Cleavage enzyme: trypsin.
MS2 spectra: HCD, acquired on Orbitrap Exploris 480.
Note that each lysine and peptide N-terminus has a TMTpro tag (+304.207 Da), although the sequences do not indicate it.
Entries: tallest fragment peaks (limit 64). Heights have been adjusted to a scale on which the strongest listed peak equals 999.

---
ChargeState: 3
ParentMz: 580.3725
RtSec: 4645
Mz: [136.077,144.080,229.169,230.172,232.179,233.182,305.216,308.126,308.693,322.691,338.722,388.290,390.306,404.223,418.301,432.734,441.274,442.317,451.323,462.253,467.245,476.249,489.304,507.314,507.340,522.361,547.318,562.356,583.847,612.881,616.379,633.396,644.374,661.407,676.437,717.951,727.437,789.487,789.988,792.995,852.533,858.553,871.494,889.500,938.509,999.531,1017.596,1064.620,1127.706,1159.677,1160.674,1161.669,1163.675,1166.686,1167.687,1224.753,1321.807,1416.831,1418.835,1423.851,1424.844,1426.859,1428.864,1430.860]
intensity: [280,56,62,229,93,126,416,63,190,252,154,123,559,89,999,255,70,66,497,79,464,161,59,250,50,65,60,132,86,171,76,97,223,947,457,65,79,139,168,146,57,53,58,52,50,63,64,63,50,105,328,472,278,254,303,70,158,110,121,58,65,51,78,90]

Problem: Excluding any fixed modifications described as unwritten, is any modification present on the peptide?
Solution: No, there is none to report.

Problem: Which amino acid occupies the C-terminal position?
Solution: Lysine, symbol K.

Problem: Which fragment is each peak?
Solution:
- y1 +K, 451.323
- y2^2+ +K, 442.317
- y4 +DE, 1127.706
- y5 +P, 1224.753
- y5^2+, 612.881
- y6 +P, 1321.807
- y6^2+, 661.407
- y6^3+, 441.274
- b1 +L, 418.301
- b4 +PPD, 727.437
- a1, 390.306
- internal-PPDEK, 871.494
- intact tag, 305.216

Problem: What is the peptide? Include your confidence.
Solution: LPPDEKK
Confidence: 0.99
Could also be: nothing close